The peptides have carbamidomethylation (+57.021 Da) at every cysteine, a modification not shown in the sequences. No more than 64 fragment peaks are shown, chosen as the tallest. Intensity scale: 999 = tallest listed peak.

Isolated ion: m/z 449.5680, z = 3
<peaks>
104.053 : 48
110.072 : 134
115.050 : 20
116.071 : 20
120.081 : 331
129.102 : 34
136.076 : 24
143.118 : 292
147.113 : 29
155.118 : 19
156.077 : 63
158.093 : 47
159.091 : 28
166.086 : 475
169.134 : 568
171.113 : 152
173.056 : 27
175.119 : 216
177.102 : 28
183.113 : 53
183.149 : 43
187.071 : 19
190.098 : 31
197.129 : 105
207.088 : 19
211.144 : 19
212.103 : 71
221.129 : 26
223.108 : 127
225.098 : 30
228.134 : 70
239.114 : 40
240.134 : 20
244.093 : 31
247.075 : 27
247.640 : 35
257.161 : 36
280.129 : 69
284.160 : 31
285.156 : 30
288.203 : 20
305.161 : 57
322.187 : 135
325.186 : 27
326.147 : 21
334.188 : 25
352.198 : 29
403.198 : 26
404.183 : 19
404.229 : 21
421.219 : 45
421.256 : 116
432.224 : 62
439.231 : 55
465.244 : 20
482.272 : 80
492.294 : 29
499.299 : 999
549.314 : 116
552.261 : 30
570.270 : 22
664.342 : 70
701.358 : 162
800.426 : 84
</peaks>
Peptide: ITHSMIDGAVFR - very strong, 99%
Modified residues: none
Molecular formula: C59H95N17O17S
Calculated mass: 1345.6813 Da
Precursor error: +0.7 ppm
Bonds covered: 9 of 11
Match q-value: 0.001
Protein match: Alkyl hydroperoxide reductase subunit F (ahpF, P66012)
Residues whose order the peaks leave open: I1-H3
Peaks accounted for:
<peaks>
104.053 : 48 = immonium M
110.072 : 134 = immonium H
115.050 : 20 = unassigned
116.071 : 20 = unassigned
120.081 : 331 = immonium F
129.102 : 34 = unassigned
136.076 : 24 = unassigned
143.118 : 292 = unassigned
147.113 : 29 = unassigned
155.118 : 19 = unassigned
156.077 : 63 = unassigned
158.093 : 47 = y1-NH3
159.091 : 28 = unassigned
166.086 : 475 = unassigned
169.134 : 568 = unassigned
171.113 : 152 = unassigned
173.056 : 27 = unassigned
175.119 : 216 = y1
177.102 : 28 = unassigned
183.113 : 53 = unassigned
183.149 : 43 = unassigned
187.071 : 19 = unassigned
190.098 : 31 = unassigned
197.129 : 105 = b2-H2O
207.088 : 19 = unassigned
211.144 : 19 = unassigned
212.103 : 71 = unassigned
221.129 : 26 = unassigned
223.108 : 127 = unassigned
225.098 : 30 = unassigned
228.134 : 70 = internal GAV
239.114 : 40 = unassigned
240.134 : 20 = unassigned
244.093 : 31 = internal DGA
247.075 : 27 = unassigned
247.640 : 35 = unassigned
257.161 : 36 = unassigned
280.129 : 69 = unassigned
284.160 : 31 = unassigned
285.156 : 30 = unassigned
288.203 : 20 = unassigned
305.161 : 57 = y2-NH3
322.187 : 135 = y2
325.186 : 27 = unassigned
326.147 : 21 = internal THS
334.188 : 25 = b3-H2O
352.198 : 29 = b3
403.198 : 26 = unassigned
404.183 : 19 = unassigned
404.229 : 21 = y3-NH3
421.219 : 45 = b4-H2O
421.256 : 116 = y3
432.224 : 62 = unassigned
439.231 : 55 = b4
465.244 : 20 = unassigned
482.272 : 80 = unassigned
492.294 : 29 = y4
499.299 : 999 = unassigned
549.314 : 116 = y5
552.261 : 30 = b5-H2O
570.270 : 22 = b5
664.342 : 70 = y6
701.358 : 162 = unassigned
800.426 : 84 = unassigned
</peaks>

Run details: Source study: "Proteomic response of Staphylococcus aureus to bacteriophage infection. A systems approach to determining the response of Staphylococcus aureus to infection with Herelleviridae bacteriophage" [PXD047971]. Source species: Staphylococcus aureus. enzyme=trypsin. The instrument in this experiment was Q Exactive HF.